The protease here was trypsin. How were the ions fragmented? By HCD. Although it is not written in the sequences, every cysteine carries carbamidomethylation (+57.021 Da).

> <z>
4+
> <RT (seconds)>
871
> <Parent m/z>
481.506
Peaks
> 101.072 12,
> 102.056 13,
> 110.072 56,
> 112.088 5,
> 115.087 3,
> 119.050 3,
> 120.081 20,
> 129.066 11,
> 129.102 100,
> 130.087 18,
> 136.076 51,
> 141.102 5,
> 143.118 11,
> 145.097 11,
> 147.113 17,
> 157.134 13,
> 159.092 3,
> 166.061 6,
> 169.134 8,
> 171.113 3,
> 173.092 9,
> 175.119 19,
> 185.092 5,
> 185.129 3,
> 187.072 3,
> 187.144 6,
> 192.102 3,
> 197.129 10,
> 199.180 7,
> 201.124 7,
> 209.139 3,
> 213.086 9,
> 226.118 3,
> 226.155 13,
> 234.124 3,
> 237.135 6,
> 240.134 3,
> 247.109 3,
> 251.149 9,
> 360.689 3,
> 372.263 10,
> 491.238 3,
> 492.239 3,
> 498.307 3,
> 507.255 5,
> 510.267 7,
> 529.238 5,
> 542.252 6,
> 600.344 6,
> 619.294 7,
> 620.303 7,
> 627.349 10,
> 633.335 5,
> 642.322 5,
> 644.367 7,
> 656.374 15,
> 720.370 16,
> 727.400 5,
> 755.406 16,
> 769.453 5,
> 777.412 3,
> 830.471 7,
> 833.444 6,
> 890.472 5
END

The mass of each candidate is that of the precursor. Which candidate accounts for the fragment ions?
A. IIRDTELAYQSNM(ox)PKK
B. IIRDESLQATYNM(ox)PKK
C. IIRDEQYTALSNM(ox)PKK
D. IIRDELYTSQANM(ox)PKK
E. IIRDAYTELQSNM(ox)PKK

C fits best. Matched b and y ions stand at 6 for A, 5 for B, 10 for C, 5 for D and 7 for E.

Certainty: firm, 99%
Explained peaks: 101.072 = imm. Q; 102.056 = imm. E; 112.088 = imm. R-NH3; 129.102 = y1-H2O+; 130.087 = y1-NH3+; 136.076 = imm. Y; 147.113 = y1+; 199.180 = a2+; 360.689 = y6++; 372.263 = y3+; 498.307 = b4+; 510.267 = b8++; 529.238 = RDEQ internal; 627.349 = b5+; 633.335 = y5+; 656.374 = y6-CH4SO+; 720.370 = y6+; 755.406 = b6+; 769.453 = y7-CH4SO+; 833.444 = y7+